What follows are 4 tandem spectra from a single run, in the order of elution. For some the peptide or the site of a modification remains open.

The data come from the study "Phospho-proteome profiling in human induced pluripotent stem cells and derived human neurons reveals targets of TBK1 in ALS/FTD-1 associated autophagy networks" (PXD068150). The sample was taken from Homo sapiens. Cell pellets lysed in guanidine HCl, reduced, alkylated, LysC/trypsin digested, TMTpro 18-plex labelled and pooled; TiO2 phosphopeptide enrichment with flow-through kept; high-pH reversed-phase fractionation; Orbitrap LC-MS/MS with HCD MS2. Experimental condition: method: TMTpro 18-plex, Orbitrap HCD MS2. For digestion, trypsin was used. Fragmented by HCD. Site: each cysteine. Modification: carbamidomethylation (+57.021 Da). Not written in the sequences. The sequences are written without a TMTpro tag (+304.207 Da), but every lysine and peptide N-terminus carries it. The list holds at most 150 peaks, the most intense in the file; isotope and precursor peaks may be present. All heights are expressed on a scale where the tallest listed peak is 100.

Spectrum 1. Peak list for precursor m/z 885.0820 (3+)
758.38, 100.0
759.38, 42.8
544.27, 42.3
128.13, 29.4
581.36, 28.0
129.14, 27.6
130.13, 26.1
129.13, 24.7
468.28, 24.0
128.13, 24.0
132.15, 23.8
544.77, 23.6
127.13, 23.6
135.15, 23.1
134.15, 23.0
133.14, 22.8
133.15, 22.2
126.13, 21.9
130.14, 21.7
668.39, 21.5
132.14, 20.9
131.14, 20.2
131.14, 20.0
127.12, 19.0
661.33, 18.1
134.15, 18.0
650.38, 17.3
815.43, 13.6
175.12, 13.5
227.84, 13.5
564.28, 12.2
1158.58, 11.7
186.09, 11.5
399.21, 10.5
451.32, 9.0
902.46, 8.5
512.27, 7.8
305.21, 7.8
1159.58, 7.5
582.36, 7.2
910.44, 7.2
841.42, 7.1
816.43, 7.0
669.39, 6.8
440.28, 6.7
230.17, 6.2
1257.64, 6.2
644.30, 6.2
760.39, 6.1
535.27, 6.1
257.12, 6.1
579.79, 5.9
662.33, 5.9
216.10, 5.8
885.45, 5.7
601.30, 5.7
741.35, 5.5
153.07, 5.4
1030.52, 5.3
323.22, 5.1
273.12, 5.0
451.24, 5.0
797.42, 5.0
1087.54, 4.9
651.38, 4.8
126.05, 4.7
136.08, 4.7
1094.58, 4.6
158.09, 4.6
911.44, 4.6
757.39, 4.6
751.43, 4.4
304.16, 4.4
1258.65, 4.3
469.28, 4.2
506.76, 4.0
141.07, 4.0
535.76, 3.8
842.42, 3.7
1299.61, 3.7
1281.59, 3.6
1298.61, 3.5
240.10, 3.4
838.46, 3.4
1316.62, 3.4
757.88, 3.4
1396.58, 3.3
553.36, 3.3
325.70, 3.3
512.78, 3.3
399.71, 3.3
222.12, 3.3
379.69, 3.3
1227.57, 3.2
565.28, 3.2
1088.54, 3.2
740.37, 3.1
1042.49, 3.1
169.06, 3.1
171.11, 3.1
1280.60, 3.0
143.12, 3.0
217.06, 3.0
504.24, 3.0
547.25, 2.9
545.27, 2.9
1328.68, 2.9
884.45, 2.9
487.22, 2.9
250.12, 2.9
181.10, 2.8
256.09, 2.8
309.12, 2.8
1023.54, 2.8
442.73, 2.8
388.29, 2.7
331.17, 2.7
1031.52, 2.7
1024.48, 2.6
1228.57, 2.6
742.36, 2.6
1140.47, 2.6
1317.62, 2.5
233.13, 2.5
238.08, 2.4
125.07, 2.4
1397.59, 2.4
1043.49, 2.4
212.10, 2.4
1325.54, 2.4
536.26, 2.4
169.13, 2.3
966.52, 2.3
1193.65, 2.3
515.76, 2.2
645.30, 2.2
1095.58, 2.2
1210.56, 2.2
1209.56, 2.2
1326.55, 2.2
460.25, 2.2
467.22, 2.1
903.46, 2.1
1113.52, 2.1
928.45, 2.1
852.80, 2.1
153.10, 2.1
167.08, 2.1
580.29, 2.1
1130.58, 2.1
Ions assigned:
175.12,y1 +R
304.16,y2 +E
467.22,y3 +Y
564.28,y4 +P
661.33,y5 +P
331.17,y5^2
758.38,y6 +P
379.69,y6^2
1140.47,y9 +NST[+79.9663]
1325.54,y11 +NA
1396.58,y12 +A
468.28,b1 +Y
581.36,b2 +L
668.39,b3 +S
815.43,b4 +M[+15.9949]
902.46,b5 +S
1030.52,b6 +Q
1087.54,b7 +G
1158.58,b8 +A
1257.64,b9 +V
1328.68,b10 +A
158.09,y1-NH3
547.25,y4-NH3
644.30,y5-NH3
740.37,y6-H2O
741.35,y6-NH3
841.42,y7-H3PO4
928.45,y8-H3PO4
1042.49,y9-H3PO4
1113.52,y10-H3PO4
1227.57,y11-H3PO4
1298.61,y12-H3PO4
650.38,b3-H2O
751.43,b4-CH4SO
797.42,b4-H2O
838.46,b5-CH4SO
966.52,b6-CH4SO
1023.54,b7-CH4SO
1094.58,b8-CH4SO
1193.65,b9-CH4SO
440.28,a1
553.36,a2
1130.58,a8
143.12,int(AV-CO)
171.11,int(AV)
186.09,int(QG)
216.10,int(SQ)
257.12,int(QGA)
273.12,int(SQG)
487.22,int(PPYE)
136.08,immonium Y
305.21,intact tag
126.13,reporter
127.12,reporter
127.13,reporter
128.13,reporter
128.13,reporter
129.13,reporter
129.14,reporter
130.13,reporter
130.14,reporter
131.14,reporter
131.14,reporter
132.14,reporter
132.15,reporter
133.14,reporter
133.15,reporter
134.15,reporter
134.15,reporter
135.15,reporter
469.28,b1 M+1
565.28,y4 M+1
582.36,b2 M+1
645.30,y5-NH3 M+1
651.38,b3-H2O M+1
662.33,y5 M+1
669.39,b3 M+1
742.36,y6-NH3 M+1
759.38,y6 M+1
760.39,y6 M+2
816.43,b4 M+1
842.42,y7-H3PO4 M+1
903.46,b5 M+1
1031.52,b6 M+1
1043.49,y9-H3PO4 M+1
1088.54,b7 M+1
1095.58,b8-CH4SO M+1
1159.58,b8 M+1
1228.57,y11-H3PO4 M+1
1258.65,b9 M+1
1299.61,y12-H3PO4 M+1
1326.55,y11 M+1
1397.59,y12 M+1
Peptide: YLSM[+15.9949]SQGAVANANST[+79.9663]PPPYER
Probability correct: 0.90
Could also be: YLSM[+15.9949]SQGAVANANS[+79.9663]TPPPYER, probability 0.05
Share of listed intensity explained: 78%

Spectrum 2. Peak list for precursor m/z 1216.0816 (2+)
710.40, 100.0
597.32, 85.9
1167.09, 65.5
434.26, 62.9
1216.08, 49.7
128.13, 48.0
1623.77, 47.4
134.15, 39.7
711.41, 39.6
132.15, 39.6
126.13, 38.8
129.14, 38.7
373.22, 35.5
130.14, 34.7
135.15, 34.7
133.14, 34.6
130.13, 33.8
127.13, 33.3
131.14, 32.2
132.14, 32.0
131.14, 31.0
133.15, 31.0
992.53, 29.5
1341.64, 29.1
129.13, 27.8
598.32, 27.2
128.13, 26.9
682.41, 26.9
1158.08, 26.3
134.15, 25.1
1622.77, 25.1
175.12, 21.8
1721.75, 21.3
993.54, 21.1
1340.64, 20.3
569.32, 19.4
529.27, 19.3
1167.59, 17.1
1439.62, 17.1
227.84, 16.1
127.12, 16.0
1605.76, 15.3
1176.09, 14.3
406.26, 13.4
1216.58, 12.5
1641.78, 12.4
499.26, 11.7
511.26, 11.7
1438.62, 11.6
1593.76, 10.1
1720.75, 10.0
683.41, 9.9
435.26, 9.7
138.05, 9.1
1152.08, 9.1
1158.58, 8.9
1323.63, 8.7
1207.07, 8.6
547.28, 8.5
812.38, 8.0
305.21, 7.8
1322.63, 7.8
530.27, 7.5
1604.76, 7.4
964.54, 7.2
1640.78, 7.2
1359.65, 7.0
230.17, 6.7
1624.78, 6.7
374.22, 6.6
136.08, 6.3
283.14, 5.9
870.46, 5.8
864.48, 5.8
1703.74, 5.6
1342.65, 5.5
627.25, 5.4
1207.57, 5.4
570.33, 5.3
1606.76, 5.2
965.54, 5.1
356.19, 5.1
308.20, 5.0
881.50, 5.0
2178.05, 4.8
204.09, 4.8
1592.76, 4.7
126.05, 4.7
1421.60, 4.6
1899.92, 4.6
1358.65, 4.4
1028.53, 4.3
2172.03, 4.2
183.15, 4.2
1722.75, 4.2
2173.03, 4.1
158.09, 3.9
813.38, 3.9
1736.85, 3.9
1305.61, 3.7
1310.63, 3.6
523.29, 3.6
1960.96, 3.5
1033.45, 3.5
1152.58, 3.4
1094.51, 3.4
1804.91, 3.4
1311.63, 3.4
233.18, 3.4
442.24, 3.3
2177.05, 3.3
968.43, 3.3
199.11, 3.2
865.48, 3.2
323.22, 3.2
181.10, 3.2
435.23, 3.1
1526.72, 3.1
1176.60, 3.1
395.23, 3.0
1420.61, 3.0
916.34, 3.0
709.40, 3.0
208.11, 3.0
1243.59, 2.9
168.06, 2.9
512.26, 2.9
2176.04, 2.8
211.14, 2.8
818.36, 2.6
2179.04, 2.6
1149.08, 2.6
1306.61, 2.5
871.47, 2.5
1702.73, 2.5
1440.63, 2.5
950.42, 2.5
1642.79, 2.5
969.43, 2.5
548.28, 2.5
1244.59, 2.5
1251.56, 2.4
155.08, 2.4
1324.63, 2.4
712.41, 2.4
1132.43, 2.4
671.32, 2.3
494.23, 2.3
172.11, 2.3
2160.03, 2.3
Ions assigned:
175.12,y1 +R
373.22,y3 +PT
627.25,y5 +SS[+79.9663]
916.34,y8 +SSD
1438.62,y13
1720.75,y16 +PGQ
434.26,b1 +E
597.32,b2 +Y
710.40,b3 +I
864.48,b5 +PG
992.53,b6 +Q
158.09,y1-NH3
356.19,y3-NH3
442.24,y4-H3PO4
529.27,y5-H3PO4
818.36,y8-H3PO4
1033.45,y10-H3PO4
1243.59,y12-H3PO4
1340.64,y13-H3PO4
1420.61,y13-H2O
1622.77,y16-H3PO4
1702.73,y16-H2O
1703.74,y16-NH3
406.26,a1
569.32,a2
682.41,a3
964.54,a6
155.08,int(PG)
181.10,int(PT-H2O)
183.15,int(IP-CO)
199.11,int(PT)
211.14,int(IP)
283.14,int(PGQ)
308.20,int(PPL)
395.23,int(PPLS)
523.29,int(PPLSQ)
136.08,immonium Y
305.21,intact tag
126.13,reporter
127.12,reporter
127.13,reporter
128.13,reporter
128.13,reporter
129.13,reporter
129.14,reporter
130.13,reporter
130.14,reporter
131.14,reporter
131.14,reporter
132.14,reporter
132.15,reporter
133.14,reporter
133.15,reporter
134.15,reporter
134.15,reporter
135.15,reporter
374.22,y3 M+1
435.26,b1 M+1
530.27,y5-H3PO4 M+1
570.33,a2 M+1
598.32,b2 M+1
683.41,a3 M+1
711.41,b3 M+1
712.41,b3 M+2
865.48,b5 M+1
965.54,a6 M+1
993.54,b6 M+1
1244.59,y12-H3PO4 M+1
1341.64,y13-H3PO4 M+1
1342.65,y13-H3PO4 M+2
1421.60,y13-H2O M+1
1439.62,y13 M+1
1440.63,y13 M+2
1623.77,y16-H3PO4 M+1
1624.78,y16-H3PO4 M+2
1721.75,y16 M+1
1722.75,y16 M+2
Peptide: EYIPGQPPLSQSSDSS[+79.9663]PTR via the M+1 peak
Probability correct: 0.95
Share of listed intensity explained: 73%

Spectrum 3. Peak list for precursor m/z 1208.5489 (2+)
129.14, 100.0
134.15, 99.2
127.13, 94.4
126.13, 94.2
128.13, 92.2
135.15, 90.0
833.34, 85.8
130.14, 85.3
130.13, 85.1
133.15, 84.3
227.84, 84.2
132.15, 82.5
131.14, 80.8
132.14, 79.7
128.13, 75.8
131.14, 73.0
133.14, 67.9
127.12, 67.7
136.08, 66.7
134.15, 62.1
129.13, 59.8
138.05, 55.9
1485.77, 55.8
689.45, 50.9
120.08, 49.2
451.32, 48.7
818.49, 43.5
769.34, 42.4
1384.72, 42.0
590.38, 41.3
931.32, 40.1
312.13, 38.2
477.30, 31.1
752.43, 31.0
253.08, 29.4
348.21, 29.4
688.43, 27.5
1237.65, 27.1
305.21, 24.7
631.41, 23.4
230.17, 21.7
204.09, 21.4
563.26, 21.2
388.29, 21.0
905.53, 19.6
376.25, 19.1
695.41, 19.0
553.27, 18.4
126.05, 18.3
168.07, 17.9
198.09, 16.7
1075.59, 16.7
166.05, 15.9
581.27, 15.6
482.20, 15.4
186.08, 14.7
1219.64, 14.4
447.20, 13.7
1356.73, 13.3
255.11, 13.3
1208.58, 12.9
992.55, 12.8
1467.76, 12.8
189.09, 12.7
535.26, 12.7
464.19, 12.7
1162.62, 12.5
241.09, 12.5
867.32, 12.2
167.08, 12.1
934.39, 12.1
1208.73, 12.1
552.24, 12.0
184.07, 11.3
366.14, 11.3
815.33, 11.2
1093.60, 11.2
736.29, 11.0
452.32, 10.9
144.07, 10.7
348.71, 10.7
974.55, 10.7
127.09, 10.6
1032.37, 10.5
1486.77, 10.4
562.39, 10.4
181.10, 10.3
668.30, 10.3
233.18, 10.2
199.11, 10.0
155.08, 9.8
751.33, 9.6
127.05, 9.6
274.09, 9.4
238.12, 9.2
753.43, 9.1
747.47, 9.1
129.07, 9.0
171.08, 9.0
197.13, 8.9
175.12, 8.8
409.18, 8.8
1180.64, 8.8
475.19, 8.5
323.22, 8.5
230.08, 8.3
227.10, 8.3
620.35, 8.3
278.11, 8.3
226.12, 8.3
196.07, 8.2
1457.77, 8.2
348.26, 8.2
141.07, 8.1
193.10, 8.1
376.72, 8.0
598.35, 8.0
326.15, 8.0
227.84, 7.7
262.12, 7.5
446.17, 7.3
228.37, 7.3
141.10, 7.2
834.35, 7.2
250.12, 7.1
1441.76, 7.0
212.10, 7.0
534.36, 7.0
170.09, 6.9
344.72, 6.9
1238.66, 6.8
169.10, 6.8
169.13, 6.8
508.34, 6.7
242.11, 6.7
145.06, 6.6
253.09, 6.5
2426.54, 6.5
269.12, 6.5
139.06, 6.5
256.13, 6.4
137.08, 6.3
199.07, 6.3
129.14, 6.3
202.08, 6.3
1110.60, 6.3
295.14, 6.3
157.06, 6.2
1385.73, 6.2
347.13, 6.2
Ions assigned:
166.05,y1 +M[+15.9949]
253.08,y2 +S
931.32,y10
1032.37,y11 +T
376.25,b1 +A
477.30,b2 +T
590.38,b3 +L
689.45,b4 +V
818.49,b5 +E
905.53,b6 +S
992.55,b7 +S
1093.60,b8 +T
1180.64,b9 +S
1237.65,b10 +G
1384.72,b11 +F
1485.77,b12 +T
189.09,y2-CH4SO
736.29,y9-H3PO4
833.34,y10-H3PO4
867.32,y10-CH4SO
934.39,y11-H3PO4
974.55,b7-H2O
1075.59,b8-H2O
1162.62,b9-H2O
1219.64,b10-H2O
1467.76,b12-H2O
348.26,a1
562.39,a3
1356.73,a11
1457.77,a12
184.07,int(GGS-H2O)
202.08,int(GGS)
212.10,int(PGG)
238.12,int(TPG-H2O)
256.13,int(TPG)
269.12,int(PGGG)
326.15,int(PGGGG)
120.08,immonium F
305.21,intact tag
126.13,reporter
127.12,reporter
127.13,reporter
128.13,reporter
128.13,reporter
129.13,reporter
129.14,reporter
129.14,reporter
130.13,reporter
130.14,reporter
131.14,reporter
131.14,reporter
132.14,reporter
132.15,reporter
133.14,reporter
133.15,reporter
134.15,reporter
134.15,reporter
135.15,reporter
834.35,y10-H3PO4 M+1
1238.66,b10 M+1
1385.73,b11 M+1
1486.77,b12 M+1
Peptide: ATLVESSTSGFTPGGGGSS[+79.9663]VSM[+15.9949]
Probability correct: 0.50
Could also be: ATLVESSTSGFTPGGGGS[+79.9663]SVSM[+15.9949], probability 0.45

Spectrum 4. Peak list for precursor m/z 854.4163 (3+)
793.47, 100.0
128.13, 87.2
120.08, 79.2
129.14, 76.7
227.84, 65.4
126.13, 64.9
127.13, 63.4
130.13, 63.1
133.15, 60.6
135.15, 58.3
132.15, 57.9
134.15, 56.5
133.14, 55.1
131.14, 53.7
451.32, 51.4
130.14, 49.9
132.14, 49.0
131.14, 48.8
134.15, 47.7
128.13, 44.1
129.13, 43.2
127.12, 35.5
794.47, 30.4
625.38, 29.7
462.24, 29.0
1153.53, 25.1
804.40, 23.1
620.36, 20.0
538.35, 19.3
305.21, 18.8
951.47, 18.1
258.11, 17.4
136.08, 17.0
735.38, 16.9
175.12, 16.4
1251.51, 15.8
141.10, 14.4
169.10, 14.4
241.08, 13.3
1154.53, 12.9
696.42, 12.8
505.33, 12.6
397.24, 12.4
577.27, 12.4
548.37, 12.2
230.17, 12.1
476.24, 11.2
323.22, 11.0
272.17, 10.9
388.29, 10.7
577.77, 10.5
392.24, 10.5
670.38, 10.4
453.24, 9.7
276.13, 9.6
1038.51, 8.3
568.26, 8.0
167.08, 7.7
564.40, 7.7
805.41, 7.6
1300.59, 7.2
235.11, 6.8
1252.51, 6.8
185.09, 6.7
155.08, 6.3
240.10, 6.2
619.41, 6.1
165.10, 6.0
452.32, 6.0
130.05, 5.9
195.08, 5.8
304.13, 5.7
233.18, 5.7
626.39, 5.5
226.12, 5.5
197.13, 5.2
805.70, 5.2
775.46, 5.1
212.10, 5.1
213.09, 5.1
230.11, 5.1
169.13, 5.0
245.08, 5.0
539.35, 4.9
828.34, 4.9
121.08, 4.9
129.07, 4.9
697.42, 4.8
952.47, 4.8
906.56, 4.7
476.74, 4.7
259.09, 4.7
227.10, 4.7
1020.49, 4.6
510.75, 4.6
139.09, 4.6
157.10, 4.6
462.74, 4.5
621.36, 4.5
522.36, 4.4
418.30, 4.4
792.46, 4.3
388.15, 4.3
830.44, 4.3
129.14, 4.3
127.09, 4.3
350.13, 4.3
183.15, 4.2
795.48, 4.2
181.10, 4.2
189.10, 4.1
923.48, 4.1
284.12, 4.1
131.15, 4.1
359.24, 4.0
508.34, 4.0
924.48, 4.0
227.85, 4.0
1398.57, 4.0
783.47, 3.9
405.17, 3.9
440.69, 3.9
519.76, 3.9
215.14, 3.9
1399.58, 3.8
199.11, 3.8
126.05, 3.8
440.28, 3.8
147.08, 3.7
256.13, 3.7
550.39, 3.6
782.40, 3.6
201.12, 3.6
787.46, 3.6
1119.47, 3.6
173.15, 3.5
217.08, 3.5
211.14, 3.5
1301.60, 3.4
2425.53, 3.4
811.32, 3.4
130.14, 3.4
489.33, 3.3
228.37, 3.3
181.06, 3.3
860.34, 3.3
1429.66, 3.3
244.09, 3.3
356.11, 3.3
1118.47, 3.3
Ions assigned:
451.32,y1 +K
538.35,y2 +S
625.38,y3 +S
696.42,y4 +A
793.47,y5 +P
397.24,y5^2
906.56,y6 +L
392.24,b1 +S
505.33,b2 +L
620.36,b3 +D
735.38,b4 +D
1251.51,b8
1398.57,b9 +F
775.46,y5-H2O
804.40,b5-H3PO4
951.47,b6-H3PO4
1038.51,b7-H3PO4
1118.47,b7-H2O
1153.53,b8-H3PO4
1300.59,b9-H3PO4
141.10,int(PA-CO)
169.10,int(PA)
183.15,int(LP-CO)
211.14,int(LP)
230.11,int(QE-CO)
235.11,int(FS)
240.10,int(QE-H2O)
256.13,int(PAS)
258.11,int(QE)
276.13,int(FQ)
350.13,int(FSD)
405.17,int(FQE)
120.08,immonium F
305.21,intact tag
126.13,reporter
127.12,reporter
127.13,reporter
128.13,reporter
128.13,reporter
129.13,reporter
129.14,reporter
129.14,reporter
130.13,reporter
130.14,reporter
130.14,reporter
131.14,reporter
131.14,reporter
131.15,reporter
132.14,reporter
132.15,reporter
133.14,reporter
133.15,reporter
134.15,reporter
134.15,reporter
135.15,reporter
121.08,immonium F M+1
452.32,y1 M+1
539.35,y2 M+1
621.36,b3 M+1
626.39,y3 M+1
697.42,y4 M+1
794.47,y5 M+1
795.48,y5 M+2
805.41,b5-H3PO4 M+1
952.47,b6-H3PO4 M+1
1119.47,b7-H2O M+1
1154.53,b8-H3PO4 M+1
1252.51,b8 M+1
1301.60,b9-H3PO4 M+1
1399.58,b9 M+1
Peptide: SLDDS[+79.9663]FSDFQELPASSK
Probability correct: 0.98
Share of listed intensity explained: 76%